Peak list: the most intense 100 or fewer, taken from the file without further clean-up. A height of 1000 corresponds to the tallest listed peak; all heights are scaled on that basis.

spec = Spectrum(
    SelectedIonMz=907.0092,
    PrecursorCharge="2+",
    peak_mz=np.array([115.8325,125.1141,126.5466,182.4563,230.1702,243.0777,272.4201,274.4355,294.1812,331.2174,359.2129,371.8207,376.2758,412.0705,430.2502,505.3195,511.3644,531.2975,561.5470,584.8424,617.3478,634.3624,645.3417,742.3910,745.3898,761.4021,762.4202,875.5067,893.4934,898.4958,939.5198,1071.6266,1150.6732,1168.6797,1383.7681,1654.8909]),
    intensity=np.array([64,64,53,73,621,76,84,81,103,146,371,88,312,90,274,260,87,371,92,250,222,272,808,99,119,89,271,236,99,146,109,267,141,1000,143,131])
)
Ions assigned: 376.2758 -> y1 +K[TMT6plex]; 505.3195 -> y2 +E; 634.3624 -> y3 +E; 762.4202 -> y4 +Q; 875.5067 -> y5 +I; 1071.6266 -> y7 +PV; 1168.6797 -> y8 +P; 584.8424 -> y8^2; 1383.7681 -> y10 +TN; 359.2129 -> b1 +[TMT6plex]-E; 430.2502 -> b2 +A; 531.2975 -> b3 +T; 645.3417 -> b4 +N; 742.3910 -> b5 +P; 745.3898 -> y4-NH3; 1150.6732 -> y8-H2O; 331.2174 -> a1; 617.3478 -> a4; 898.4958 -> parent-NH3^2; 294.1812 -> internal PPV; 230.1702 -> tag ion
Best candidate: [TMT6plex]-EATNPPVIQEEK[TMT6plex]
Certainty: 99%
Elemental formula: C74[13C]8H135N17[15N]2O26
Calculated mass: 1812.0035 Da
Intensity explained: 83%
Cleavages seen: 10 of 11
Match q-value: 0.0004
Neutral mass: 1812.004 Da

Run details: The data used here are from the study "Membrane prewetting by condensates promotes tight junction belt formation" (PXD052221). Organism of origin: Canis lupus familiaris. Conditions of this sample: strain: MDCK-II. The protease here was trypsin. The measurements were made on Orbitrap Fusion Lumos.